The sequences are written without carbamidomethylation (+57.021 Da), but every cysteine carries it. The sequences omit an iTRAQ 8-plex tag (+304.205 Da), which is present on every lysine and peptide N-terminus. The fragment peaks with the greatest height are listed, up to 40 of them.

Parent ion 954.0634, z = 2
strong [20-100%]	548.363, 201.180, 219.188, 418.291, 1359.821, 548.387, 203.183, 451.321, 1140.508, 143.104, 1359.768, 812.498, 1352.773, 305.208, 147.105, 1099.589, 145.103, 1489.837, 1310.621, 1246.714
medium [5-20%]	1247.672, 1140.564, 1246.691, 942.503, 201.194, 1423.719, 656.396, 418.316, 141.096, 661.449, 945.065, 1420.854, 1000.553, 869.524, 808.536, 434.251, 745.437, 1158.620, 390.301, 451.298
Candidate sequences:
#1 LHTGVGMVFLPK (confidence 99%)
Mods: only the fixed ones
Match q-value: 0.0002
Precursor neutral mass: 1906.112 Da
Marked peaks: {"451.32": "y(1)", "548.36": "y(2)", "661.45": "y(3)", "808.54": "y(4)", "1352.77": "y(10)", "1489.84": "y(11)", "745.44": "y(11)^2", "418.29": "b(1)", "656.40": "b(3)", "812.50": "b(5)", "869.52": "b(6)", "1000.55": "b(7)", "1246.69": "b(9)", "1359.77": "b(10)", "390.30": "a(1)", "945.07": "p-H2O^2"}

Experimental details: Sampled organism(s): Arachis hypogaea. Proteomic identification and quantitation of peanut shells under different treatment conditions. Samples were iTRAQ-labelled, pooled into two multiplexed sets, and each set was separated into high-pH reversed-phase fractions analysed by LC-MS/MS. Sample conditions: run type: fraction series; material: shell; extract: high-pH reversed-phase peptide fraction; itraq channels: mixed treatment conditions. The proteins were cleaved with trypsin. The measurements were made on TripleTOF 5600.